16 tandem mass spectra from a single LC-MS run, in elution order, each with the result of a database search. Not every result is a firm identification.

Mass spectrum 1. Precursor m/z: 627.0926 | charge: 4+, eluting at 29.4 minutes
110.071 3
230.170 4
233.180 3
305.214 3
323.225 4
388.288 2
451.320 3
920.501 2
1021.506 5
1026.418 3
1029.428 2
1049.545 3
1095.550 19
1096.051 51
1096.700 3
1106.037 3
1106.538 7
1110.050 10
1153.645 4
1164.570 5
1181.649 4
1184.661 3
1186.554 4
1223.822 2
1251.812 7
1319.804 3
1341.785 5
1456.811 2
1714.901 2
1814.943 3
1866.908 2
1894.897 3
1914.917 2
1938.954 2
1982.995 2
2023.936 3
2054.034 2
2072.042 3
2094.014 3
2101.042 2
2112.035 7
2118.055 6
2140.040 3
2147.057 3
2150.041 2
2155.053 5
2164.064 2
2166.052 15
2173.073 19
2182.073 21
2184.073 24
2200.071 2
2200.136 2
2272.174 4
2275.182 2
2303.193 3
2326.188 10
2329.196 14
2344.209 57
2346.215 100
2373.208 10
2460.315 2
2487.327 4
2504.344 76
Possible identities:
  (+304.21)-TGNLTEEDK(+304.21)HNNAK(+304.21) with a sodium ion in place of a proton (+21.982 Da); the site is not settled 40%
Peak identities: 451.320 = y1 | 1319.804 = y6 | 1456.811 = y7 | 1714.901 = y9 | 920.501 = b6 | 1049.545 = b7 | 1186.554 = b8 | 110.071 = imm H | 305.214 = intact tag

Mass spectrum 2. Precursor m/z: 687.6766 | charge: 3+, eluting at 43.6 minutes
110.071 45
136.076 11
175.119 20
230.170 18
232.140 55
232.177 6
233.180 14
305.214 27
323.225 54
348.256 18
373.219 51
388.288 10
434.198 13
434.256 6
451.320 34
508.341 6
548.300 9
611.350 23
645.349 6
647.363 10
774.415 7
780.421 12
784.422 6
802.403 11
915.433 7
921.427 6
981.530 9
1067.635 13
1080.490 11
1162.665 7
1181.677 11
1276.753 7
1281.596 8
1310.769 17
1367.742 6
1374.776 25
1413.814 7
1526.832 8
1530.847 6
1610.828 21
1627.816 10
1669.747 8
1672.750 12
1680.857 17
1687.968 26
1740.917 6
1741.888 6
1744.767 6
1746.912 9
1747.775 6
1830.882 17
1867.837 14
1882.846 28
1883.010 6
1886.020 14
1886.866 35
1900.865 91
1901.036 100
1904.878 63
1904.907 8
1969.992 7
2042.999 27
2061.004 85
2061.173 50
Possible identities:
  (+304.21)-FVNDYDK(+304.21)DSDGR, carrying a sodium ion in place of a proton (+21.982 Da) at an undetermined site 40%
Peak identities: 175.119 = y1 | 232.140 = y2 | 434.198 = y4 | 981.530 = y6 | 1281.596 = y8 | 780.421 = b4 | 1080.490 = b6 | 1627.816 = b8 | 915.433 = b10++ | 2061.004 = precursor | 136.076 = imm Y | 305.214 = intact tag

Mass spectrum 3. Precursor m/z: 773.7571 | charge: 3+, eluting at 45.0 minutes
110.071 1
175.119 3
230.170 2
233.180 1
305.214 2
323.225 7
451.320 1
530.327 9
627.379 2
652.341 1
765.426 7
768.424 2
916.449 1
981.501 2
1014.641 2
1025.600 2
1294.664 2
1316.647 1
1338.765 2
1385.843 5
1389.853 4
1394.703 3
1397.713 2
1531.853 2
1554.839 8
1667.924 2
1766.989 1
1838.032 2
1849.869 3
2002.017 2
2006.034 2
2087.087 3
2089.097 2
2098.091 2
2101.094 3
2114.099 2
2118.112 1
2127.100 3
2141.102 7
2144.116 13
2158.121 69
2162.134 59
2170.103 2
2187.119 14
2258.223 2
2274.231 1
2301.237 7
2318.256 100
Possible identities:
  (+304.21)-K(+304.21)HEAIETDIVAYSGR with a sodium ion in place of a proton (+21.982 Da) (unlocalised) 40%
Peak identities: 175.119 = y1 | 652.341 = y6 | 765.426 = y7 | 981.501 = y9 | 1294.664 = y12 | 1025.600 = b3 | 1338.765 = b6 | 1554.839 = b8 | 1667.924 = b9 | 1766.989 = b10 | 1838.032 = b11 | 110.071 = imm H | 305.214 = intact tag

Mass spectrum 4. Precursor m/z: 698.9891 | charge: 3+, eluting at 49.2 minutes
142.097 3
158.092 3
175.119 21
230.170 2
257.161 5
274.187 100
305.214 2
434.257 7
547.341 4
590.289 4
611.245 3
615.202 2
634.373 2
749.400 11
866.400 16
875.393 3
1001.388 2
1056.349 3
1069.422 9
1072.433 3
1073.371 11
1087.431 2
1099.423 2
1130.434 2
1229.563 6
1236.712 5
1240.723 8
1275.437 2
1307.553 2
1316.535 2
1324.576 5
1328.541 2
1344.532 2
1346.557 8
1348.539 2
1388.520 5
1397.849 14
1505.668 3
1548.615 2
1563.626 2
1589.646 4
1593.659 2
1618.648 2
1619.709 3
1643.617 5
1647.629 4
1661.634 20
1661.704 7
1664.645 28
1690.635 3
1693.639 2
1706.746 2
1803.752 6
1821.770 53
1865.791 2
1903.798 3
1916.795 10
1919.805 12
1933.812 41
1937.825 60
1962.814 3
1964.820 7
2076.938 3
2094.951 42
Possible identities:
  (+304.21)-ELSDQAGSDFENSDVR with a sodium ion in place of a proton (+21.982 Da); the site is not settled 90%
Peak identities: 175.119 = y1 | 274.187 = y2 | 590.289 = y5 | 866.400 = y7 | 1324.576 = y12 | 1548.615 = y14 | 1661.704 = y15 | 434.257 = b1 | 547.341 = b2 | 634.373 = b3 | 1229.563 = b9 | 1505.668 = b11 | 1619.709 = b12 | 1706.746 = b13 | 1821.770 = b14 | 158.092 = y1-NH3 | 257.161 = y2-NH3 | 1307.553 = y12-NH3 | 1803.752 = b14-H2O | 1903.798 = b15-NH3 | 2094.951 = precursor | 305.214 = intact tag

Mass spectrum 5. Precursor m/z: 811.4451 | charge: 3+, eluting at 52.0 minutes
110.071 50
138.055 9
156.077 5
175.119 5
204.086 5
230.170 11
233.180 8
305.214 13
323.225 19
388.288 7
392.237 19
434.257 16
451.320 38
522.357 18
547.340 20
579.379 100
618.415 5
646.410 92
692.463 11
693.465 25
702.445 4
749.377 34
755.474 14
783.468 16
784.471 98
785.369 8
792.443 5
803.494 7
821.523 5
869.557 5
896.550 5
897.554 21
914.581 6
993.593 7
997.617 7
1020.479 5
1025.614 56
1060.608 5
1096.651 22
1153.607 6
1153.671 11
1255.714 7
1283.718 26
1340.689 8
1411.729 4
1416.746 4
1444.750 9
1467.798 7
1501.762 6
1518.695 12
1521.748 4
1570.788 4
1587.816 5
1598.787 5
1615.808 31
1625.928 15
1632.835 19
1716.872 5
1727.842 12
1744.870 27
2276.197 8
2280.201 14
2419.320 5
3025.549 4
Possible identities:
  (+304.21)-EIVHIQ(+0.98)AGQC(+57.02)GNQIGAK(+304.21) 40%
  (+304.21)-EIVHLQ(+0.98)AGQC(+57.02)GNQIGAK(+304.21) 40%
  (+304.21)-EIVHIQAGQC(+57.02)GN(+0.98)QIGAK(+304.21) 15%
Peak identities (top candidate): 451.320 = y1 | 522.357 = y2 | 579.379 = y3 | 692.463 = y4 | 434.257 = b1 | 547.340 = b2 | 646.410 = b3 | 783.468 = b4 | 392.237 = b4++ | 896.550 = b5 | 803.494 = y5-NH3 | 1632.835 = y13-NH3 | 618.415 = a3 | 755.474 = a4 | 110.071 = imm H | 305.214 = intact tag

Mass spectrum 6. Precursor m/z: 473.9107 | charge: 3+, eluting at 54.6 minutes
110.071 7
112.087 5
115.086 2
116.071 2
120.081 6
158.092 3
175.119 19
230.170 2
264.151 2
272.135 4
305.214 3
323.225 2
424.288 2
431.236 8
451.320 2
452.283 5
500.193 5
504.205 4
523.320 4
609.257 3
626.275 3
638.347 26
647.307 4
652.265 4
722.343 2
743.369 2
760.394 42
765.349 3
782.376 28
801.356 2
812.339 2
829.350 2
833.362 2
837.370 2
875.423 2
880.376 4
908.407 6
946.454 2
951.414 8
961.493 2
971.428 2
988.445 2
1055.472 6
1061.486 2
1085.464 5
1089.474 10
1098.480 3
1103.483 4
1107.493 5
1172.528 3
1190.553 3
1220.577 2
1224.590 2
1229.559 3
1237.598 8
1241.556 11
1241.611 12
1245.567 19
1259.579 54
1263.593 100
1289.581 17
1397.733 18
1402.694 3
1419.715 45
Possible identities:
  (+304.21)-FADLSEAANR and a sodium ion in place of a proton (+21.982 Da), position not fixed by the fragments 90%
Peak identities: 175.119 = y1 | 431.236 = y4 | 647.307 = y6 | 760.394 = y7 | 452.283 = b1 | 523.320 = b2 | 158.092 = y1-NH3 | 272.135 = y2-NH3 | 743.369 = y7-NH3 | 880.376 = y8-NH3 | 951.414 = y9-NH3 | 424.288 = a1 | 1419.715 = precursor | 112.087 = imm R-NH3 | 120.081 = imm F | 305.214 = intact tag

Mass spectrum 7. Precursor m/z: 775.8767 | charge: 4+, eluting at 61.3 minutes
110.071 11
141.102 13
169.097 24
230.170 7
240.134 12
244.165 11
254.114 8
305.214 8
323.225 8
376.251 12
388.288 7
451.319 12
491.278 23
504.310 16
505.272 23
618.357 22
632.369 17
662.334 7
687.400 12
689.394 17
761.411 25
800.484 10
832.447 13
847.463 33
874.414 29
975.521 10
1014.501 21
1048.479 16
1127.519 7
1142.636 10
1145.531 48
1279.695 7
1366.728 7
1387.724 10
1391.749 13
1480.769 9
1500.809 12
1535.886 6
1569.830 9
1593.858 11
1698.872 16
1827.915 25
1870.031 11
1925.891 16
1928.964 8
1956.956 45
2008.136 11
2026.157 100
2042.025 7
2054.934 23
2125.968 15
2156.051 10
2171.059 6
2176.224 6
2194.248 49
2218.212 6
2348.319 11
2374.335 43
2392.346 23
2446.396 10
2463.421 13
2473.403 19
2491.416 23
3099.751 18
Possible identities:
  (+304.21)-AQQEAEAAQRLS(+79.97)EEEAQASAISVGSR 98%
Peak identities: 505.272 = y5 | 618.357 = y6 | 689.394 = y7 | 847.463 = y9 | 975.521 = y10 | 376.251 = b1 | 504.310 = b2 | 632.369 = b3 | 761.411 = b4 | 832.447 = b5 | 1387.724 = b10 | 1500.809 = b11 | 1925.891 = b14 | 2054.934 = b15 | 2125.968 = b16 | 1127.519 = b17++ | 2042.025 = y20-H3PO4 | 2171.059 = y21-H3PO4 | 1569.830 = b12-H3PO4 | 1698.872 = b13-H3PO4 | 1827.915 = b14-H3PO4 | 1956.956 = b15-H3PO4 | 2156.051 = b17-H3PO4 | 305.214 = intact tag

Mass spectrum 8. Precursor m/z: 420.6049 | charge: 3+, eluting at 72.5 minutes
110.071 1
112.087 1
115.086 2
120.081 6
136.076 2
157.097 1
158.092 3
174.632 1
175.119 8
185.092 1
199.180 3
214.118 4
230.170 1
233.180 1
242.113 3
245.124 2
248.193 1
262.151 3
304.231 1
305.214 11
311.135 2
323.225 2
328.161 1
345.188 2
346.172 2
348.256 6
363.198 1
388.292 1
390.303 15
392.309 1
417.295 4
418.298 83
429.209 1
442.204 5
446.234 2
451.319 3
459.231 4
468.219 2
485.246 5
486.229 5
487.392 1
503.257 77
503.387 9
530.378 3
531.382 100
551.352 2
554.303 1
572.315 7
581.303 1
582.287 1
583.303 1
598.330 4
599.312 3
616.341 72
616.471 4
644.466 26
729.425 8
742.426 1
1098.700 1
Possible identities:
  (+304.21)-LLIIGT(-18.01)TSR 80%
  (+304.21)-LLIIGTT(-18.01)SR 10%
Peak identities (top candidate): 175.119 = y1 | 262.151 = y2 | 363.198 = y3 | 446.234 = y4 | 503.257 = y5 | 616.341 = y6 | 729.425 = y7 | 418.298 = b1 | 531.382 = b2 | 644.466 = b3 | 158.092 = y1-NH3 | 245.124 = y2-NH3 | 345.188 = y3-H2O | 346.172 = y3-NH3 | 429.209 = y4-NH3 | 485.246 = y5-H2O | 486.229 = y5-NH3 | 598.330 = y6-H2O | 599.312 = y6-NH3 | 390.303 = a1 | 503.387 = a2 | 616.471 = a3 | 157.097 = int. T(-18.01)T-CO | 185.092 = int. T(-18.01)T | 242.113 = int. GT(-18.01)T | 112.087 = imm R-NH3 | 305.214 = intact tag

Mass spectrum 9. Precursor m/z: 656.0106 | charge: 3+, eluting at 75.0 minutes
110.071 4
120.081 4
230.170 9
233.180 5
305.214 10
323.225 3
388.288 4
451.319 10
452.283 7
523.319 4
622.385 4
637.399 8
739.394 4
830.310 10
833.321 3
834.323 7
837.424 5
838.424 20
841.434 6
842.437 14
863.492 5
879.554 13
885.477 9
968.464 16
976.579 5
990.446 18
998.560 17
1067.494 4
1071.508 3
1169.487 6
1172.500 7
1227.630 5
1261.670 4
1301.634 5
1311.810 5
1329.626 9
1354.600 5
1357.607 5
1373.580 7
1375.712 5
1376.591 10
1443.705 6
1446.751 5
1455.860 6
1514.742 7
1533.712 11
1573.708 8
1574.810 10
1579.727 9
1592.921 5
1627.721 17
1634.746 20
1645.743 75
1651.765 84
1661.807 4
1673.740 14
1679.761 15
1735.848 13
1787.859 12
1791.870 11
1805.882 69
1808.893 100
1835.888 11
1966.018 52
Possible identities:
  (+304.21)-FASENDLPEWK(+304.21) + a sodium ion in place of a proton (+21.982 Da) (site open) 40%
Peak identities: 451.319 = y1 | 637.399 = y2 | 863.492 = y4 | 976.579 = y5 | 1227.630 = y7 | 1443.705 = y9 | 1514.742 = y10 | 452.283 = b1 | 523.319 = b2 | 739.394 = b4 | 990.446 = b6 | 1329.626 = b9 | 1301.634 = a9 | 1966.018 = precursor | 120.081 = imm F | 305.214 = intact tag

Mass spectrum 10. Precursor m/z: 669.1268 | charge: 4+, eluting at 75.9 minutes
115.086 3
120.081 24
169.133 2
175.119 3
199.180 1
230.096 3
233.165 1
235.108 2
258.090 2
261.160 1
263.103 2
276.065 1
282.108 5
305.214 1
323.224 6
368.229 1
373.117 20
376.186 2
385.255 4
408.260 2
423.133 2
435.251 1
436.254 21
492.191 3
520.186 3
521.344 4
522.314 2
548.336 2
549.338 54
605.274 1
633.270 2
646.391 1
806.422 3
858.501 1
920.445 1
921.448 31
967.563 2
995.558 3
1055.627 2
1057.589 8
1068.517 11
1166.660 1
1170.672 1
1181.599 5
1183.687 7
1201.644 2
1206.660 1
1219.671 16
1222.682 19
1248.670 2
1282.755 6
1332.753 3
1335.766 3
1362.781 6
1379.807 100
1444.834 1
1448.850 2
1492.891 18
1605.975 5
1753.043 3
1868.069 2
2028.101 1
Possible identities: unknown

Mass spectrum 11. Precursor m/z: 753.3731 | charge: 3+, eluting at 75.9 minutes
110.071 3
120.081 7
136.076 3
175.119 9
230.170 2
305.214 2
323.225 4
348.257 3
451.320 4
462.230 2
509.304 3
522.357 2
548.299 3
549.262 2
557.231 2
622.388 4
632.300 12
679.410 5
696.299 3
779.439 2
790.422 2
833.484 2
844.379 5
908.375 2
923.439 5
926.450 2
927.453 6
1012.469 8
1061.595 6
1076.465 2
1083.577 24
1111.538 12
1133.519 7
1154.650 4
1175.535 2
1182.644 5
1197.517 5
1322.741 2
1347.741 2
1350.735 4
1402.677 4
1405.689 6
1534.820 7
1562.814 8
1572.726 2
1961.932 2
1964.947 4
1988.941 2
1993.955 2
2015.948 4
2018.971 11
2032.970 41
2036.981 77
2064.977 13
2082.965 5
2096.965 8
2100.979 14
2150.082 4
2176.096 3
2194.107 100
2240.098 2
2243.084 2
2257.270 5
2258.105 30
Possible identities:
  (+304.21)-GFIGPGIDVPAPDM(+15.99)STGER + a sodium ion in place of a proton (+21.982 Da) (site open) 90%
Peak identities: 175.119 = y1 | 462.230 = y4 | 549.262 = y5 | 696.299 = y6 | 908.375 = y8 | 1076.465 = y10 | 1175.535 = y11 | 509.304 = b2 | 622.388 = b3 | 679.410 = b4 | 833.484 = b6 | 1083.577 = b8 | 1182.644 = b9 | 1350.735 = b11 | 1562.814 = b13 | 632.300 = y6-CH4SO | 844.379 = y8-CH4SO | 1012.469 = y10-CH4SO | 1111.538 = y11-CH4SO | 1572.726 = y16-CH4SO | 1154.650 = a9 | 1322.741 = a11 | 1534.820 = a13 | 2258.105 = precursor | 120.081 = imm F | 305.214 = intact tag

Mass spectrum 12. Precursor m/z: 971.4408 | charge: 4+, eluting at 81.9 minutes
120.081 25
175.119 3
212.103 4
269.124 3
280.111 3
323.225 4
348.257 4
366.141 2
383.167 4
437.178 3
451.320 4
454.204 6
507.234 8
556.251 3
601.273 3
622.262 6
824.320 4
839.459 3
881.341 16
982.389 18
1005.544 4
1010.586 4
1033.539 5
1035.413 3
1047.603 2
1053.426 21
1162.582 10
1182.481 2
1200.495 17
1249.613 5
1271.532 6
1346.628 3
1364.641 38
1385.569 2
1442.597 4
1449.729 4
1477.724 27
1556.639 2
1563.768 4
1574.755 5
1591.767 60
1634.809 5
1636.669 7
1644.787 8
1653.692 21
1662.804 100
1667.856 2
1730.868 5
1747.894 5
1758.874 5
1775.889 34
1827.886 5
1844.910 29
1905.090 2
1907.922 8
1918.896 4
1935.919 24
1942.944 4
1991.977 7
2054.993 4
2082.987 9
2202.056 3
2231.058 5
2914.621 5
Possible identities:
  (+304.21)-QTFTGH(+57.02)ESDINAIC(+57.02)FFPNGNAFATGSDDATC(+57.02)R 70%
Peak identities: 175.119 = y1 | 507.234 = y4 | 622.262 = y5 | 824.320 = y7 | 881.341 = y8 | 982.389 = y9 | 1053.426 = y10 | 1200.495 = y11 | 1271.532 = y12 | 1385.569 = y13 | 1442.597 = y14 | 1556.639 = y15 | 1653.692 = y16 | 839.459 = b5 | 1033.539 = b6 | 1162.582 = b7 | 1249.613 = b8 | 1364.641 = b9 | 1477.724 = b10 | 1591.767 = b11 | 1662.804 = b12 | 1775.889 = b13 | 1935.919 = b14 | 2082.987 = b15 | 1035.413 = y10-H2O | 1182.481 = y11-H2O | 1636.669 = y16-NH3 | 1346.628 = b9-H2O | 1644.787 = b12-H2O | 1758.874 = b13-NH3 | 1918.896 = b14-NH3 | 1005.544 = a6 | 1449.729 = a10 | 1563.768 = a11 | 1634.809 = a12 | 1747.894 = a13 | 1907.922 = a14 | 2054.993 = a15 | 212.103 = int. PN | 269.124 = int. PNG | 383.167 = int. PNGN | 454.204 = int. PNGNA | 601.273 = int. PNGNAF | 120.081 = imm F

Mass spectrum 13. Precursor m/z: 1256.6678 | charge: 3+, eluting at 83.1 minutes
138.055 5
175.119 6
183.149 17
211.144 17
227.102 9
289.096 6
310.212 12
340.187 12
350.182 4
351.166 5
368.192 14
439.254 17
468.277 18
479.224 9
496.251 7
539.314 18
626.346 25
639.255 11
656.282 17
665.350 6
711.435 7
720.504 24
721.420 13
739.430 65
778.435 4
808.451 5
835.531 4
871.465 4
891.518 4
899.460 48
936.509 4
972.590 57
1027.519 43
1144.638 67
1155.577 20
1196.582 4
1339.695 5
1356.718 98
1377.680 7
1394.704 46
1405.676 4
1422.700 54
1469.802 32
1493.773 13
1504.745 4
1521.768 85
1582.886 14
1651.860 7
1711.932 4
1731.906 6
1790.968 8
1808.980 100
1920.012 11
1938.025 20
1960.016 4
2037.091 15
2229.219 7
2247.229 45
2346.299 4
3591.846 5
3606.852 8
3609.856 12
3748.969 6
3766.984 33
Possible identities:
  (+304.21)-YASIC(+57.02)QQN(-17.03)GIVPIVEPEILPDGDHDLK(+304.21)R 70%
Peak identities: 175.119 = y1 | 720.504 = y3 | 835.531 = y4 | 972.590 = y5 | 1144.638 = y7 | 1356.718 = y9 | 1469.802 = y10 | 1582.886 = y11 | 1711.932 = y12 | 1808.980 = y13 | 1938.025 = y14 | 2037.091 = y15 | 2247.229 = y17 | 2346.299 = y18 | 468.277 = b1 | 539.314 = b2 | 626.346 = b3 | 739.430 = b4 | 899.460 = b5 | 1027.519 = b6 | 1155.577 = b7 | 1422.700 = b10 | 1521.768 = b11 | 1731.906 = b13 | 1960.016 = b15 | 1339.695 = y9-NH3 | 1790.968 = y13-H2O | 1920.012 = y14-H2O | 2229.219 = y17-H2O | 721.420 = b4-H2O | 1405.676 = b10-NH3 | 1504.745 = b11-NH3 | 711.435 = a4 | 871.465 = a5 | 1394.704 = a10 | 1493.773 = a11 | 183.149 = int. PI-CO | 211.144 = int. PI | 227.102 = int. EP | 289.096 = int. C(+57.02)Q | 310.212 = int. IVP | 340.187 = int. PEI | 439.254 = int. PIVE | 665.350 = int. PIVEPE

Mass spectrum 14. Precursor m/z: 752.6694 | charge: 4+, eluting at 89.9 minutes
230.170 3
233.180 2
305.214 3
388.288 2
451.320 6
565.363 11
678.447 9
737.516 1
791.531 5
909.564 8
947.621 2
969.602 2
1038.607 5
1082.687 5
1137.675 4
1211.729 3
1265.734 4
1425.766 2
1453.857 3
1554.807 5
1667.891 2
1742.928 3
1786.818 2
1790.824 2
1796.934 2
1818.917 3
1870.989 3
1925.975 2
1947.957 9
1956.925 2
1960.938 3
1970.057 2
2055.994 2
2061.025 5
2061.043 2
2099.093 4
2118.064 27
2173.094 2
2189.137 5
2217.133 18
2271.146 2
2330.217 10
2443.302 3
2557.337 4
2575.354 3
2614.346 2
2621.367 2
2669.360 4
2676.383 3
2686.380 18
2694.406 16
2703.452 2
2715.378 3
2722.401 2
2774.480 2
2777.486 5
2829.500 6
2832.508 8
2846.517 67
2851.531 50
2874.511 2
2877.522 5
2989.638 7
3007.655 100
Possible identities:
  (+304.21)-K(+304.21)GDEVQC(+57.02)EIEELGVIINK(+304.21), carrying a sodium ion in place of a proton (+21.982 Da) at an undetermined site 90%
Peak identities: 451.320 = y1 | 565.363 = y2 | 678.447 = y3 | 791.531 = y4 | 947.621 = y6 | 1211.729 = y8 | 1453.857 = y10 | 1742.928 = y12 | 1870.989 = y13 | 1970.057 = y14 | 2099.093 = y15 | 2271.146 = y17 | 737.516 = b1 | 909.564 = b3 | 1038.607 = b4 | 1137.675 = b5 | 1265.734 = b6 | 1425.766 = b7 | 1554.807 = b8 | 1667.891 = b9 | 1796.934 = b10 | 1947.957 = b11 | 2061.043 = b12 | 2118.064 = b13 | 2217.133 = b14 | 2330.217 = b15 | 2443.302 = b16 | 2557.337 = b17 | 2189.137 = a14 | 3007.655 = precursor | 305.214 = intact tag

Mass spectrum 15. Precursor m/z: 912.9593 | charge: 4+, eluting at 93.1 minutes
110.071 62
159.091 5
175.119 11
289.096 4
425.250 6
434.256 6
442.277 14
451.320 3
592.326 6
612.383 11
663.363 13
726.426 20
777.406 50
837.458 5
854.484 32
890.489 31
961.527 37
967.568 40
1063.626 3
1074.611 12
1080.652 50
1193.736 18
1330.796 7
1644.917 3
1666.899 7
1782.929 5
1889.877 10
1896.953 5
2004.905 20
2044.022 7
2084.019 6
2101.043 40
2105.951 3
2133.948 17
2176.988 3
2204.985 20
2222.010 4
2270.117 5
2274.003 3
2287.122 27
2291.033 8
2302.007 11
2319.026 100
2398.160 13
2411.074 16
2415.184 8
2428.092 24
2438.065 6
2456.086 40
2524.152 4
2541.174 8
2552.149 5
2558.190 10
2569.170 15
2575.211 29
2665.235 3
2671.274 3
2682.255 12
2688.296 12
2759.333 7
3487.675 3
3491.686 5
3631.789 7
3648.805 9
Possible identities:
  (+304.21)-ETGANLAIC(+57.02)QWGFDDEANHLLLQNGLPAVR, carrying a sodium ion in place of a proton (+21.982 Da) at an undetermined site 90%
Peak identities: 175.119 = y1 | 442.277 = y4 | 612.383 = y6 | 726.426 = y7 | 854.484 = y8 | 967.568 = y9 | 1080.652 = y10 | 1193.736 = y11 | 1330.796 = y12 | 1644.917 = y15 | 1896.953 = y17 | 2044.022 = y18 | 2101.043 = y19 | 2287.122 = y20 | 2415.184 = y21 | 2575.211 = y22 | 2688.296 = y23 | 2759.333 = y24 | 434.256 = b1 | 592.326 = b3 | 663.363 = b4 | 777.406 = b5 | 890.489 = b6 | 961.527 = b7 | 1074.611 = b8 | 1889.877 = b14 | 2004.905 = b15 | 2133.948 = b16 | 2204.985 = b17 | 2319.026 = b18 | 2456.086 = b19 | 2569.170 = b20 | 2682.255 = b21 | 425.250 = y4-NH3 | 837.458 = y8-NH3 | 1063.626 = y10-NH3 | 2084.019 = y19-NH3 | 2398.160 = y21-NH3 | 2558.190 = y22-NH3 | 2671.274 = y23-NH3 | 2302.007 = b18-NH3 | 2438.065 = b19-H2O | 2552.149 = b20-NH3 | 2665.235 = b21-NH3 | 2105.951 = a16 | 2176.988 = a17 | 2291.033 = a18 | 2428.092 = a19 | 2541.174 = a20 | 3648.805 = precursor | 289.096 = int. C(+57.02)Q | 110.071 = imm H | 159.091 = imm W

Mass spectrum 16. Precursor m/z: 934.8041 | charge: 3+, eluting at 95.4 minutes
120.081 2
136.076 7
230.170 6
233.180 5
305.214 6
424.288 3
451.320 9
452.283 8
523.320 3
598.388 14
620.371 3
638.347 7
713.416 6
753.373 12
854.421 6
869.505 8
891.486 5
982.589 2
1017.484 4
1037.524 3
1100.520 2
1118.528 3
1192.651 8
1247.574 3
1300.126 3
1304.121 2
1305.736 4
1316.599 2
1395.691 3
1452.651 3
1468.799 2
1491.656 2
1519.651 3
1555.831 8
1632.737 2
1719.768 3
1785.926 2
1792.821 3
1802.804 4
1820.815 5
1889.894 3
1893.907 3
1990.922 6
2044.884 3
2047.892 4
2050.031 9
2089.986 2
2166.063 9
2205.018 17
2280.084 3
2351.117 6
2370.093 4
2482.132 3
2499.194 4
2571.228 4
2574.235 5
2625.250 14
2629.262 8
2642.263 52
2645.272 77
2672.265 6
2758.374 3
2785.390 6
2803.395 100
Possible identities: no reliable match

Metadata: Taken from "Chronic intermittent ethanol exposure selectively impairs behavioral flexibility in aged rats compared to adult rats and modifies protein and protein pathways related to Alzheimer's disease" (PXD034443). Species of origin: Rattus norvegicus. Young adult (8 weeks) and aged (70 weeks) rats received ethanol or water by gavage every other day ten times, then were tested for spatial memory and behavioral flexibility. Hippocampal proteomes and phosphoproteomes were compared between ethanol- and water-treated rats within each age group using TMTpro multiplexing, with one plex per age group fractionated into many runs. Recorded for this sample: material: hippocampus; time: aged (70 weeks old at start); tmt mix: ethanol gavage and water gavage rats; fraction: 24. enzyme=trypsin. Recorded on Q Exactive HF.